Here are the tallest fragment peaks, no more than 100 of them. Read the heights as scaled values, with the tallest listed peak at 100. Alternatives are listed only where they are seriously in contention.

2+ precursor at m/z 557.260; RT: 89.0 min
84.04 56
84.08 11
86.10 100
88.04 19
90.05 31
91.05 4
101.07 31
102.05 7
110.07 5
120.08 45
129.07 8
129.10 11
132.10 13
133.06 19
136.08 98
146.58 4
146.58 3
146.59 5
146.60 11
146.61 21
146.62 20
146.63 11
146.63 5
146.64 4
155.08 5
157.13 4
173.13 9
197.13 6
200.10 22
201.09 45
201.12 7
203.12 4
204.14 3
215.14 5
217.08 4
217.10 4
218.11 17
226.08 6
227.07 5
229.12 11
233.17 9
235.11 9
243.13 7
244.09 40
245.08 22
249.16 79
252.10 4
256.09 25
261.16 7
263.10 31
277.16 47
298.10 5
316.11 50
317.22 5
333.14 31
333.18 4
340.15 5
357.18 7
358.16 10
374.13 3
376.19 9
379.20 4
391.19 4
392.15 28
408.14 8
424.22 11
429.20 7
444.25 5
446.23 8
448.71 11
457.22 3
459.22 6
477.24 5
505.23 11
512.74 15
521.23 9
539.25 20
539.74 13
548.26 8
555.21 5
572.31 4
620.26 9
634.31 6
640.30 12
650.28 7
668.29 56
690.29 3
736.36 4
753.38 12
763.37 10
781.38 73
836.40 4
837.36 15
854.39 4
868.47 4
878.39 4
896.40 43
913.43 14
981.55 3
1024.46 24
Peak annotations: 86.10 = immonium L/I | 136.08 = immonium Y | 249.16 = a2+ | 781.38 = b6+ | 84.04 = immonium E-H2O | 668.29 = b5+ | 316.11 = y3-NH3+ | 277.16 = b2+ | 120.08 = immonium F | 201.09 = y2-NH3+ | 896.40 = b7+ | 244.09 = int. DQ | 333.14 = y3+ | 101.07 = immonium Q | 90.05 = y1+ | 263.10 = int. FD | 392.15 = int. FDE | 1024.46 = b8+ | 245.08 = int. DE | 200.10 = y2-H2O+ | 539.25 = b4+ | 88.04 = immonium D | 218.11 = y2+ | 837.36 = y7+ | 753.38 = a6+ | 640.30 = a5+ | 505.23 = int. LFDE | 424.22 = b3+ | 229.12 = int. ID | 358.16 = int. DEI | 763.37 = b6-H2O+ | 376.19 = int. LFD | 233.17 = int. LF-CO | 235.11 = int. FD-CO | 446.23 = y4+ | 548.26 = precursor-H2O++ | 102.05 = immonium E | 201.12 = int. ID-CO | 429.20 = y4-NH3+ | 357.18 = int. IDQ | 650.28 = b5-H2O+ | 243.13 = int. EI | 261.16 = int. LF | 340.15 = int. DEI-H2O | 227.07 = int. DE-H2O | 215.14 = int. EI-CO | 878.39 = b7-H2O+ | 217.08 = int. DE-CO | 690.29 = y6+ | 374.13 = int. FDE-H2O
Call: YLFDEIDQA (high, 99%)
Modifications: none
Formula: C51H72N10O18
Monoisotopic mass: 1112.5026 Da
Intensity explained: 76%
Cleavages seen: 7 of 8
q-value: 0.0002
Neutral mass: 1112.505 Da
Stretches of unproven order: Y1-L2

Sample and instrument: Origin (species): Homo sapiens. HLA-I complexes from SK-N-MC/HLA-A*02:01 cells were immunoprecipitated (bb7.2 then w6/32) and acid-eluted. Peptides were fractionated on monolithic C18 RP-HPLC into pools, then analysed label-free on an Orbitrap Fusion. Prep note: protease digestion skipped. Instrument used: Orbitrap Fusion. Fragmentation used: HCD.